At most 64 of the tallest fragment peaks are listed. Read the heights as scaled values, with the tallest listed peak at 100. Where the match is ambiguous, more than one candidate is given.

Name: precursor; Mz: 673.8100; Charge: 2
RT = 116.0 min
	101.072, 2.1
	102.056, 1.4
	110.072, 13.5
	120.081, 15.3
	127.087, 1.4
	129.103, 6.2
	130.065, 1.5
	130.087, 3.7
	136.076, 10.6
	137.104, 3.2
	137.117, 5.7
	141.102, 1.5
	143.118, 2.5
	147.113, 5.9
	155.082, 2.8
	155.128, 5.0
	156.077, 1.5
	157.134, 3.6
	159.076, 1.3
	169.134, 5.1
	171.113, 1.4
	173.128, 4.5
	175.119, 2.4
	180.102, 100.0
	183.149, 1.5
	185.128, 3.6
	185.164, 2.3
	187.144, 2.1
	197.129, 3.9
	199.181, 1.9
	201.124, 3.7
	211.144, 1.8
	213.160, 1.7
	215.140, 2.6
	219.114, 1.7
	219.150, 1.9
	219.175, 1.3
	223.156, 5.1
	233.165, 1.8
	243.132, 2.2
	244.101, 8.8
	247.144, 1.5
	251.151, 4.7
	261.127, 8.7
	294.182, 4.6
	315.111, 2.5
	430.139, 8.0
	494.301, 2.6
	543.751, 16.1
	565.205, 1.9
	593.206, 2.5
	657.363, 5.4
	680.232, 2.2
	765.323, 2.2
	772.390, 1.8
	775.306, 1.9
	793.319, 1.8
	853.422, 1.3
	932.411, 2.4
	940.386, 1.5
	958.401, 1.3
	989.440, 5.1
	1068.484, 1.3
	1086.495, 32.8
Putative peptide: LM[Oxidation]PGC[Carbamidomethyl]DYSLFK
Match probability: 0.99
Elemental formula: C60H91N13O18S2
Error: +0.6 ppm
Intensity explained: 39%
Species: Homo sapiens
Observed mass: 1345.605 Da
Annotation: [(1086.50, "y9"), (543.75, "y9^2"), (120.08, "immonium F"), (136.08, "immonium Y"), (261.13, "b2"), (430.14, "int PGC[Carbamidomethyl]D"), (129.10, "y1-H2O"), (147.11, "y1"), (657.36, "y5"), (989.44, "y8"), (294.18, "y2"), (197.13, "b2-CH4SO"), (130.09, "y1-NH3"), (494.30, "y4"), (315.11, "int PGC[Carbamidomethyl]"), (593.21, "int PGC[Carbamidomethyl]DY"), (932.41, "y7"), (680.23, "int PGC[Carbamidomethyl]DYS"), (772.39, "y6"), (1068.48, "y9-H2O")]

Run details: Sample source (organism): Homo sapiens. Sample conditions: material: formalin-fixed paraffin-embedded tumor tissue; clinical group: diffuse large B-cell lymphoma; mixed: patient tumor and super-SILAC cell line standard; extract: tryptic peptides, strong anion exchange fractionation. Ion dissociation was performed by HCD.